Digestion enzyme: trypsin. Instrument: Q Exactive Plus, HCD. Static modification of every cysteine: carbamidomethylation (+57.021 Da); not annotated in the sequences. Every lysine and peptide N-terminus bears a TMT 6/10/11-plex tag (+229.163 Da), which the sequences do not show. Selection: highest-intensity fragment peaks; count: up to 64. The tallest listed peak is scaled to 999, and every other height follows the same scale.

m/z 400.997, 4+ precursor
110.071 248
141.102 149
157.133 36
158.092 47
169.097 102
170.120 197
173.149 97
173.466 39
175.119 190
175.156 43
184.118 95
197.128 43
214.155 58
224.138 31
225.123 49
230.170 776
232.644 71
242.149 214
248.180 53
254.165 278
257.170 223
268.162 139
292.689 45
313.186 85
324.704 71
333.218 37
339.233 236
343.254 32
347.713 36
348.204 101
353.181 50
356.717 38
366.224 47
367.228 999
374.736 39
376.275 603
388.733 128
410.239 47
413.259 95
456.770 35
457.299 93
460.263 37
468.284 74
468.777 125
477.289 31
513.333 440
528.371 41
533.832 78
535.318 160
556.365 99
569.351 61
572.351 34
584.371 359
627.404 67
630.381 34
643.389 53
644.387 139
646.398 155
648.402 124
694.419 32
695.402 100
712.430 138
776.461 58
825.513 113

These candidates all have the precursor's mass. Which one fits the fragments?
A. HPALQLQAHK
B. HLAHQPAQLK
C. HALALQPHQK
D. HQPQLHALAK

Answer: A

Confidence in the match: 99%
Ions assigned:
* 367.228 = b1
* 230.170 = intact tag
* 376.275 = y1
* 513.333 = y2
* 584.371 = y3
* 110.071 = imm(H)
* 339.233 = a1
* 257.170 = y2^2
* 242.149 = int. LQ
* 535.318 = b3
* 141.102 = int. PA-28
* 268.162 = b3^2
* 712.430 = y4
* 388.733 = b5^2
* 468.777 = y6-17^2
* 648.402 = b4
* 825.513 = y5
* 169.097 = int. PA
* 348.204 = y4-17^2
* 695.402 = y4-17
* 413.259 = y5^2
* 184.118 = b1^2
* 313.186 = int. ALQ
* 533.832 = y7^2
* 232.644 = b2^2
* 324.704 = b4^2
* 569.351 = y8^2
* 776.461 = b5
* 214.155 = int. LQ-28
* 410.239 = int. PALQ
* 292.689 = y3^2
* 356.717 = y4^2
* 694.419 = y4-18
* 477.289 = y6^2